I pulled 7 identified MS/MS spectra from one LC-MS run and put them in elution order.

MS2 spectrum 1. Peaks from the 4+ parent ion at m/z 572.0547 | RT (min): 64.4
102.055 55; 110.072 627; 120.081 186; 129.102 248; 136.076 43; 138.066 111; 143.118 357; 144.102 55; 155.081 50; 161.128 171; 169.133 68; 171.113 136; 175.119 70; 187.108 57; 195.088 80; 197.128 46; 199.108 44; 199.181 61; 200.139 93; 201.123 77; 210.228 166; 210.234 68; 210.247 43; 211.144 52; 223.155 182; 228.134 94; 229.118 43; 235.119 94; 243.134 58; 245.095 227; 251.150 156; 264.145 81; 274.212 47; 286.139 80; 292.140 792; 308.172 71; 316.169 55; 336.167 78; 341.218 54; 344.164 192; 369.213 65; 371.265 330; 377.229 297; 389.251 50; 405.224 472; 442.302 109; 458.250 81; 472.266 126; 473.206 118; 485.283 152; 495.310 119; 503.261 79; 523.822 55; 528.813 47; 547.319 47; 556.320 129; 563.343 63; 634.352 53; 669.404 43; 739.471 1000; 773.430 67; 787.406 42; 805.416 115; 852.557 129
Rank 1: GIDALKEPESLLDVGNSGTTIR
Chance of being right: 0.90
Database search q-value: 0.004
Precursor neutral mass: 2284.190 Da
Fragment matches:
102.055  Imm-E
143.118  a2
171.113  b2
175.119  y1
286.139  b3
389.251  y3
547.319  y5
634.352  y6
787.406  y8-H2O
805.416  y8

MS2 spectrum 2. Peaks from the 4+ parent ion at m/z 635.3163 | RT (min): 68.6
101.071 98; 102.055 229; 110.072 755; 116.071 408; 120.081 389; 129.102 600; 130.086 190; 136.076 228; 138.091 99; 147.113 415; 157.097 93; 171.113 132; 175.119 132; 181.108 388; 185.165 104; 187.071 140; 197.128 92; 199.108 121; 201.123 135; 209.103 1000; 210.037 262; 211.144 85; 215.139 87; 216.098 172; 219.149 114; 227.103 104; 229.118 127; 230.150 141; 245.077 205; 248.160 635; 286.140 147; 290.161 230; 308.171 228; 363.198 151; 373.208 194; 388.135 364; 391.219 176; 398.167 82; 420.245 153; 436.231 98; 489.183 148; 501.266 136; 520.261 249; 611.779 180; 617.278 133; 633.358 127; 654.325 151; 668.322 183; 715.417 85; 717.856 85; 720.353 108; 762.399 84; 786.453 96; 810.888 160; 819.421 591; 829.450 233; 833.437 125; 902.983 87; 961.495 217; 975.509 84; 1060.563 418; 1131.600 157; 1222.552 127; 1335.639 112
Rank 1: TPYVFGHEFSGIVEGVGENVSSVK
Chance of being right: 0.90
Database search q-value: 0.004
Precursor neutral mass: 2537.236 Da
Fragment matches:
102.055  Imm-E
110.072  Imm-H
120.081  Imm-F
129.102  y1-H2O
130.086  y1-NH3
136.076  Imm-Y
147.113  y1
171.113  a2
199.108  b2
286.140  int. VEG
373.208  int. VSSV
420.245  y4
611.779  b11^2
633.358  y6
668.322  b12^2
717.856  b13^2
762.399  y7
810.888  b15^2
819.421  y8
975.509  y10
1222.552  b11
1335.639  b12

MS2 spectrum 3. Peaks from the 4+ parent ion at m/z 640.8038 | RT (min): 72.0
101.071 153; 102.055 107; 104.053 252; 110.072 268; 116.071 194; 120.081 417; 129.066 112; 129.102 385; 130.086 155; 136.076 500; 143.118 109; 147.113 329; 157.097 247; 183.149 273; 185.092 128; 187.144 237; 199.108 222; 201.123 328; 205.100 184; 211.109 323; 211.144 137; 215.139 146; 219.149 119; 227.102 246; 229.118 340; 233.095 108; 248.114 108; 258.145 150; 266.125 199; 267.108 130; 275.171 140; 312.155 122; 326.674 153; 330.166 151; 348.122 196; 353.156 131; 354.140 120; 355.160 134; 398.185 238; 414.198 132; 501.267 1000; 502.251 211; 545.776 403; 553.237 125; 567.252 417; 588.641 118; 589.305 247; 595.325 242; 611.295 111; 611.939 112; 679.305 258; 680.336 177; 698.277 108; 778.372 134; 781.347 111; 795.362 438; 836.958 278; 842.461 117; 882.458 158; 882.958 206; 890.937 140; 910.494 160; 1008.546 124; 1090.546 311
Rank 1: EHSPDLVTMDITMPEM[+15.9949]DGITALK
Chance of being right: 0.90
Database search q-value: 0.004
Precursor neutral mass: 2559.186 Da
Fragment matches:
102.055  a1
104.053  Imm-M
110.072  Imm-H
129.102  y1-H2O
130.086  y1-NH3
147.113  y1
267.108  b2
354.140  b3
545.776  y10^2
611.295  y11^2
679.305  b6
778.372  b7
1090.546  y10

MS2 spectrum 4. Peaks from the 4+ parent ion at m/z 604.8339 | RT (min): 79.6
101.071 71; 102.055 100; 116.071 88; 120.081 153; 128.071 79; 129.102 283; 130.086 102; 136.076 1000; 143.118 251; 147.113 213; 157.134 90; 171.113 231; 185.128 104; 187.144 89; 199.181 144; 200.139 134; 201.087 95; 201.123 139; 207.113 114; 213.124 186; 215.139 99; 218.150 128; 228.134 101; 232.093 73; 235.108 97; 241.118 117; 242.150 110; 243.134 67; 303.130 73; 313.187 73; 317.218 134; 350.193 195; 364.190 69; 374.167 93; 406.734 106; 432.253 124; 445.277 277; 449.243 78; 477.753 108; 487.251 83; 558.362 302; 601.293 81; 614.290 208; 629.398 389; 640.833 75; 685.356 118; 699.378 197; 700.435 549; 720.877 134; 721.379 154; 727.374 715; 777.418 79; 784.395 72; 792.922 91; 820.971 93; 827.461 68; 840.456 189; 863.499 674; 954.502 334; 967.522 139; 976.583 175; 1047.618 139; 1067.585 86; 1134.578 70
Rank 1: AAREEGILGGISSGAAIYAALQVAK
Chance of being right: 0.99
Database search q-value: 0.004
Precursor neutral mass: 2415.306 Da
Fragment matches:
101.071  Imm-Q
102.055  Imm-E
129.102  y1-H2O
130.086  y1-NH3
136.076  Imm-Y
143.118  int. GI-CO
147.113  y1
157.134  int. AI-CO
171.113  int. GI
185.128  int. AI
200.139  y2-H2O
201.123  y2-NH3
207.113  int. YA-CO
218.150  y2
228.134  int. QV
232.093  int. SSG
235.108  int. YA
242.150  int. LQ
303.130  int. SSGA
313.187  int. ALQ
317.218  y3
364.190  b7^2
432.253  y8^2
445.277  y4
449.243  b9^2
477.753  b10^2
558.362  y5
614.290  b6
629.398  y6
640.833  b14-H2O^2
685.356  b15^2
699.378  a7
700.435  y7
720.877  b16^2
721.379  b16^2 iso1
727.374  b7
777.418  b17^2
840.456  b8
863.499  y8
954.502  b10
976.583  y9
1047.618  y10
1067.585  b11

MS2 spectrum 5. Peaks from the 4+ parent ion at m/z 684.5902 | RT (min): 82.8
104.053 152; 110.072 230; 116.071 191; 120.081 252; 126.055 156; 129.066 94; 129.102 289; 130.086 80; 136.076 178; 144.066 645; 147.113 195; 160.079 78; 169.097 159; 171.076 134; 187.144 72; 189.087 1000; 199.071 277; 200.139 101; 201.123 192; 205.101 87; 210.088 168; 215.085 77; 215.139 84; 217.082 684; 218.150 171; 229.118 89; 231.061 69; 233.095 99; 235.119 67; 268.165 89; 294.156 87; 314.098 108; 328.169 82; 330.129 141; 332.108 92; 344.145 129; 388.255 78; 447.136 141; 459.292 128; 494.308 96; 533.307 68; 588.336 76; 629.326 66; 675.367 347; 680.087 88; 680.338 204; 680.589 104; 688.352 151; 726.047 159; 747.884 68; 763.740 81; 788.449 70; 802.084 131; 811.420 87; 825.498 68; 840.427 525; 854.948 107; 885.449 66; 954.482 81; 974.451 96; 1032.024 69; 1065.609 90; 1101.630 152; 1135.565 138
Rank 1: DTDDILGVHMIGPHVTDMISEAGLAK
Chance of being right: 0.99
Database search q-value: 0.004
Precursor neutral mass: 2734.332 Da
Fragment matches:
104.053  Imm-M
110.072  Imm-H
129.066  int. AG
129.102  y1-H2O
130.086  y1-NH3
147.113  y1
189.087  a2
199.071  b2-H2O
200.139  y2-H2O
201.123  y2-NH3
217.082  b2
218.150  y2
229.118  int. DI
231.061  int. DD
235.119  int. PH
268.165  int. IGP
294.156  int. GVH
314.098  b3-H2O
332.108  b3
344.145  int. DDI
388.255  y4
447.136  b4
459.292  y5
588.336  y6
675.367  y7
680.087  parent-H2O^4
680.338  parent-NH3^4
680.589  parent-NH3^4 iso1
688.352  y20^3
726.047  y21^3
763.740  y22^3
788.449  y8
802.084  y23^3
811.420  y16-NH3^2
840.427  y24^3
885.449  y17^2
974.451  b18^2
1032.024  y20^2
1135.565  y11

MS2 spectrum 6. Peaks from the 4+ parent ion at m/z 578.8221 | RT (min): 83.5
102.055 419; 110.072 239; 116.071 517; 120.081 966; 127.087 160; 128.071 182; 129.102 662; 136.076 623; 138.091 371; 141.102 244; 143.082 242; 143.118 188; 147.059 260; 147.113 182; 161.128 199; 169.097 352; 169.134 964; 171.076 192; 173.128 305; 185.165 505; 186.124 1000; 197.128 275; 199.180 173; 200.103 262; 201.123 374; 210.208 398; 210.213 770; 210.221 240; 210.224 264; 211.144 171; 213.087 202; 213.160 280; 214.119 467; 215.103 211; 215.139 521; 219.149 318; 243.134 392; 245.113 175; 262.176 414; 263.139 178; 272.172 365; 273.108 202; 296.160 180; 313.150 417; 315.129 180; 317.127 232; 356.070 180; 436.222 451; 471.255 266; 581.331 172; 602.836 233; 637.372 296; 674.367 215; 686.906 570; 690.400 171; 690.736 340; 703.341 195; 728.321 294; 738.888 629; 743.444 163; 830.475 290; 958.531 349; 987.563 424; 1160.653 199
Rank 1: AQNEAVDVIVISAASELDVIKK
Chance of being right: 0.90
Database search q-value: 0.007
Precursor neutral mass: 2311.259 Da
Fragment matches:
102.055  Imm-E
129.102  y1-H2O
147.113  y1
200.103  b2
637.372  y12^2
686.906  y13^2
728.321  b7
743.444  y14^2
1160.653  y11

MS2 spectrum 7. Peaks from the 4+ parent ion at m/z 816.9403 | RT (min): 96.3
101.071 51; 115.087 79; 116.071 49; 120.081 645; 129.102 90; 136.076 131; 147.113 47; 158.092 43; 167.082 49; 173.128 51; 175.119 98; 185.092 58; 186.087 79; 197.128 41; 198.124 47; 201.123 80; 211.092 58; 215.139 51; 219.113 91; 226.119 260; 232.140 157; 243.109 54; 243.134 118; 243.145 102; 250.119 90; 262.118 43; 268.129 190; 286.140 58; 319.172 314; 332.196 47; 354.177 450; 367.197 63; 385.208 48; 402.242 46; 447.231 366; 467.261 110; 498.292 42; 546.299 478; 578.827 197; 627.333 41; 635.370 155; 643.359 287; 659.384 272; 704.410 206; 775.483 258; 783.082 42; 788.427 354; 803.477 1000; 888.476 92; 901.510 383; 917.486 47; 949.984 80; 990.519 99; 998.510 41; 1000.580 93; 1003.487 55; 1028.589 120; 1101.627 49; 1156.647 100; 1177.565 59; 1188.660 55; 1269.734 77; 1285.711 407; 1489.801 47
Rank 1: RLTIGYVPQQISSFNAGFPSTVLELVQSGR
Chance of being right: 0.99
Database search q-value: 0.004
Precursor neutral mass: 3263.732 Da
Fragment matches:
101.071  Imm-Q
120.081  Imm-F
136.076  Imm-Y
158.092  y1-NH3
167.082  int. PS-H2O
173.128  int. IS-CO
175.119  y1
185.092  int. PS
186.087  int. NA
197.128  int. VP
198.124  int. PQ-CO
201.123  int. IS
215.139  int. LT
226.119  int. PQ
232.140  y2
243.109  int. NAG
243.134  int. LE
262.118  int. FN
268.129  int. PST-H2O
286.140  int. PST
319.172  y3
354.177  int. PQQ
385.208  int. PSTV
402.242  b7^2
447.231  y4
467.261  int. PQQI
498.292  int. PSTVL
546.299  y5
578.827  b10^2
627.333  int. PSTVLE
635.370  b11^2
643.359  y12^2
659.384  y6
704.410  b6
775.483  a7
788.427  y7
803.477  b7
888.476  b16^2
901.510  y8
990.519  b18^2
998.510  y19^2
1000.580  y9
1028.589  b9
1101.627  y10
1156.647  b10
1188.660  y11
1269.734  b11
1285.711  y12
1489.801  y14

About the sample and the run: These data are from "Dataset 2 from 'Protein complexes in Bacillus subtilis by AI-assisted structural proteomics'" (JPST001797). The sample analysed here came from Bacillus subtilis subsp. subtilis str. 168. Whole-cell crosslinking mass spectrometry maps protein-protein interactions in Bacillus subtilis. Cells were crosslinked in suspension with the cleavable crosslinker DSSO, lysed, and this dataset covers the cell debris (insoluble) proteome, digested, enriched and fractionated by strong cation exchange and peptide size exclusion chromatography. Interactions were used to validate AlphaFold-Multimer structural models. Recorded for this sample: strain: 168; material: cell debris (insoluble fraction); treatment: in-cell crosslinking with DSSO; fraction: SCX 5, SEC 7. The proteins were cleaved with trypsin. For these measurements the instrument was Q Exactive HF.